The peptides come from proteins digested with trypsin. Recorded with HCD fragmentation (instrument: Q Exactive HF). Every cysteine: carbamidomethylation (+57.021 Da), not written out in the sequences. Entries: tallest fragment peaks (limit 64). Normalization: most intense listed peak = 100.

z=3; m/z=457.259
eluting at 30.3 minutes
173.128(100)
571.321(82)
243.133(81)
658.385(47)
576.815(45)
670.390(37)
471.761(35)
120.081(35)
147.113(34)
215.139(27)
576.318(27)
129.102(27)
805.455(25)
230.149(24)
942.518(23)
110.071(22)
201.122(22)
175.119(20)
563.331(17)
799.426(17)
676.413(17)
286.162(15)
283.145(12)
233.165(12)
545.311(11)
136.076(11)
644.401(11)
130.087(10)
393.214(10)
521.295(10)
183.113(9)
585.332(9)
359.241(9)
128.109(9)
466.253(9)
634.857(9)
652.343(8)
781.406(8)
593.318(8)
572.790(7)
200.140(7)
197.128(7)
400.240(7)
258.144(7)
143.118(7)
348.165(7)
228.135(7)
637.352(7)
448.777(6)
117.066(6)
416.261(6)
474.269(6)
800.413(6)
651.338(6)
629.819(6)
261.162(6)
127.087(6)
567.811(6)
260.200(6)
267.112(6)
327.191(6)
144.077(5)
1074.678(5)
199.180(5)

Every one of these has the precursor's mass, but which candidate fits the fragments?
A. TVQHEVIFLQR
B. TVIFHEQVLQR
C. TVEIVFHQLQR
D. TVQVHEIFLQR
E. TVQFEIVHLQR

Select D (TVQVHEIFLQR). Counting the matched b and y ions gives 8 for A, 5 for B, 5 for C, 11 for D and 6 for E.

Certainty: 0.99
Fragment annotation: Imm-H = 110.071 | Imm-F = 120.081 | a2 = 173.128 | y1 = 175.119 | b2-H2O = 183.113 | b2 = 201.122 | y3 = 416.261 | y7^2+ = 471.761 | y8^2+ = 521.295 | y4 = 563.331 | y9-H2O^2+ = 576.318 | y9-NH3^2+ = 576.815 | y9^2+ = 585.332 | y10^2+ = 634.857 | y5 = 676.413 | y6 = 805.455 | y7 = 942.518